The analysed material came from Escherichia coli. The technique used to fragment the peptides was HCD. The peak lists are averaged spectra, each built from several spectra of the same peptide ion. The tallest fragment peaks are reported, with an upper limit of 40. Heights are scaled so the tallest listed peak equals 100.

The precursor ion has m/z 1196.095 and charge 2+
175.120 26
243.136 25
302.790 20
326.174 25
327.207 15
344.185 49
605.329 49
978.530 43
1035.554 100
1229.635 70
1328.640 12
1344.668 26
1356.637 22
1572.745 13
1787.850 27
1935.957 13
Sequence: IETLFTNDLDH[Carbamidomethyl]GPYISETLR
P(correct): 99%
PTMs: carbamidomethylation on H11
Formula: C106H163N27O36
Theoretical neutral mass: 2390.1754 Da
Explained intensity: 89%
Backbone bonds with an ion: 9 of 19
Organism: Escherichia coli
Assignments: y1 = 175.120; y5 = 605.329; y8 = 978.530; y9 = 1035.554; y10 = 1229.635; y11 = 1344.668; y15 = 1787.850; b2 = 243.136; b3 = 344.185; b11 = 1356.637; b3-H2O = 326.174; a11 = 1328.640